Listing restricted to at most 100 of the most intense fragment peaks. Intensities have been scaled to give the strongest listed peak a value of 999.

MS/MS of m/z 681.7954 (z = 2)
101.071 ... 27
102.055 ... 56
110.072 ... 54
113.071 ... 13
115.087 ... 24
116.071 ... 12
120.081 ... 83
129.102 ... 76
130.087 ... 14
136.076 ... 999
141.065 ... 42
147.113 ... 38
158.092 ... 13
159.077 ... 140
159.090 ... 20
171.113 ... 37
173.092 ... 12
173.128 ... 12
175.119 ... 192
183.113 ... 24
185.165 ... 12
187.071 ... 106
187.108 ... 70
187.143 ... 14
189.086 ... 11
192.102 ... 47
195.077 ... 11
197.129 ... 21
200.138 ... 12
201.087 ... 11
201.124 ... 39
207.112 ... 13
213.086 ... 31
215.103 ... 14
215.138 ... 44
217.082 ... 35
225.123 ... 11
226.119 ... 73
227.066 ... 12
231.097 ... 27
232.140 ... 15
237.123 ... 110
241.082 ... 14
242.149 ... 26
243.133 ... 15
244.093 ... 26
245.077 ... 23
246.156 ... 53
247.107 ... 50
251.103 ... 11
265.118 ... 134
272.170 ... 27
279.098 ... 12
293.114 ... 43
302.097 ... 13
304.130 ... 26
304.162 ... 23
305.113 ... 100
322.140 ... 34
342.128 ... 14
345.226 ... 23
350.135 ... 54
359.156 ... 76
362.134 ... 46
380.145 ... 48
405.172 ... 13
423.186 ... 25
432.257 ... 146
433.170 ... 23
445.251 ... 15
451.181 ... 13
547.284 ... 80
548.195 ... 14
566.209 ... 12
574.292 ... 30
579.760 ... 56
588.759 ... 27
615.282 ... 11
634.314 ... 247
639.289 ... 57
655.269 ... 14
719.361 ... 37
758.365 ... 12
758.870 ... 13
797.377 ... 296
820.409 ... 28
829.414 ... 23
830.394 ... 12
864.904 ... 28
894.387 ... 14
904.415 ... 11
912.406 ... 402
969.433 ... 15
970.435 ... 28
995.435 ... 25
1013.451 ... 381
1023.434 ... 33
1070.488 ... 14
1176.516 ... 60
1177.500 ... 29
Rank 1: N[+0.9840]AYTDYSDSVAR
ID confidence: firm
Molecular formula: C57H83N15O24
Monoisotopic mass: 1361.5735 Da
Precursor mass error: +2.0 ppm
Explained intensity: 70%
Cleavages seen: 10 of 11
Source protein: Transmembrane anterior posterior transformation protein 1 homolog (TAPT1, Q6NXT6)
Residues: 389-400
Species: Homo sapiens
Precursor neutral mass: 1361.576 Da
Order not fixed by the main ion series: N1-A2
Fragment matches:
136.076: immonium Y
158.092: y1-NH3
159.077: a2
171.113: int VA
175.119: y1
187.071: b2
187.108: int SV
189.086: int TD-CO
217.082: int TD
237.123: int YT-CO
246.156: y2
247.107: int YT-H2O
251.103: int YS
265.118: int YT
279.098: int DY
322.140: a3
345.226: y3
350.135: b3
362.134: int YTD-H2O
380.145: int YTD
423.186: a4
432.257: y4
433.170: b4-H2O
451.181: b4
547.284: y5
548.195: b5-H2O
566.209: b5
579.760: y10-H2O 2+
588.759: y10 2+
615.282: y11-H2O 2+
634.314: y6
797.377: y7
894.387: y8-H2O
912.406: y8
995.435: y9-H2O
1013.451: y9
1176.516: y10

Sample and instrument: Organism of origin: Homo sapiens. Sample details: method: Q Exactive, LC-MS/MS. Protein digestion was performed with trypsin. The fragmentation method was HCD.